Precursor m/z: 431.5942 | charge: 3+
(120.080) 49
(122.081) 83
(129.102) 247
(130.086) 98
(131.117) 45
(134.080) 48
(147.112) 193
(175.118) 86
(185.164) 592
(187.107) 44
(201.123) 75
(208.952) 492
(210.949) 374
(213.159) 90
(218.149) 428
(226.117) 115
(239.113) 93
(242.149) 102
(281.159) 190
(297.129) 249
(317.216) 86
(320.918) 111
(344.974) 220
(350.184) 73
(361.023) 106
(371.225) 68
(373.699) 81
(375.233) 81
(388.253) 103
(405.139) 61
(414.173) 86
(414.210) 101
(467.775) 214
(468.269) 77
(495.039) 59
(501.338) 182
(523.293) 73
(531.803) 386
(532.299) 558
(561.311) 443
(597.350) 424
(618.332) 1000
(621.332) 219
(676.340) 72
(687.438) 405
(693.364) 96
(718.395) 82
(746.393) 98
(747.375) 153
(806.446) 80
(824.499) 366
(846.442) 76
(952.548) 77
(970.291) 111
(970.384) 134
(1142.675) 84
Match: VLQQHSVLAVAK (confident)
Modified residues: none; Molecular formula: C58H101N17O16; Calculated mass: 1291.7612 Da; Error: -0.3 ppm; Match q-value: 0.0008; Protein: ATP-dependent rRNA helicase RRP3 (SS50377_12834, V6LTT8); Position in protein: 33-44; Taxon: Spironucleus salmonicida
Annotation: 129.102 = y1-H2O | 130.086 = y1-NH3 | 147.112 = y1 | 185.164 = a2 | 187.107 = SV internal | 201.123 = y2-NH3 | 213.159 = b2 | 218.149 = y2 | 242.149 = LQ internal | 317.216 = y3 | 371.225 = y4-NH3 | 388.253 = y4 | 467.775 = y9-H2O^2 | 468.269 = y9-NH3^2 | 501.338 = y5 | 531.803 = y10-H2O^2 | 532.299 = y10-NH3^2 | 597.350 = y11^2 | 676.340 = b6-NH3 | 687.438 = y7 | 693.364 = b6 | 824.499 = y8 | 952.548 = y9

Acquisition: Source species: Spironucleus salmonicida. The study looks at the endocytic system of Giardia lamblia and related metamonads, including clathrin heavy chain (CHC) and light chain across lineages. For Spironucleus salmonicida, HA-tagged CHC interactors were identified by native (non-cross-linked) co-immunoprecipitation, with co-IPs from non-transgenic wild-type parasites as controls. Experimental condition: extract: native anti-HA co-immunoprecipitation eluate. The digestion used trypsin. Spectra were acquired on Orbitrap Fusion Lumos.